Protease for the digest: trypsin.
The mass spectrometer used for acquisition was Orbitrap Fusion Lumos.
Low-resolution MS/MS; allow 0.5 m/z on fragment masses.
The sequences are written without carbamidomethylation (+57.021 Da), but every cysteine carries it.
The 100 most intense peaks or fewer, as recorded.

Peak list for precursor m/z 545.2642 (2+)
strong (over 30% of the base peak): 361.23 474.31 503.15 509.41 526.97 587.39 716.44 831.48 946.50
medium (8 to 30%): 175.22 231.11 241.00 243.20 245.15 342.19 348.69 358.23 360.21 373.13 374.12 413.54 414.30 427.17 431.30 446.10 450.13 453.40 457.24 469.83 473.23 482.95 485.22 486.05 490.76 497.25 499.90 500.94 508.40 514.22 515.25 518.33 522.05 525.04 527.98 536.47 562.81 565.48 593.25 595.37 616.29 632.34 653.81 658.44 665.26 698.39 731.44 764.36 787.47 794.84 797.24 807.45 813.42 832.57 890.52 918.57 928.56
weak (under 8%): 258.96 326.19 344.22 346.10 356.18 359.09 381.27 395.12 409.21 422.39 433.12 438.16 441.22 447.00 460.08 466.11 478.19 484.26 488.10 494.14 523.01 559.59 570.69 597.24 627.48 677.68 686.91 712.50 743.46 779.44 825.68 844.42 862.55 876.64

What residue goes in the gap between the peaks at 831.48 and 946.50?
The observed gap, 115.02, agrees with the residue mass of aspartate (D), 115.03.

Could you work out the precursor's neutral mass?
The calculation (m/z − 1.00728) × 2 returns 1088.514 Da.

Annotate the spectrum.
y1 +R 175.22, y2 +W 361.23, y3 +I 474.31, y4 +L 587.39, y5 +E 716.44, y6 +D 831.48, y7 +D 946.50, b3 +[Acetyl]-TDD 374.12, b4 +E 503.15, b5 +L 616.29, y2-NH3 344.22, y3-NH3 457.24, y5-H2O 698.39, y6-H2O 813.42, b3-H2O 356.18, b4-H2O 485.22, a2 231.11, a3 346.10, p-H2O²⁺ 536.47, y6 isotope 832.57

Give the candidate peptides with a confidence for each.
[Acetyl]-TDDELIWR
Conf.: very strong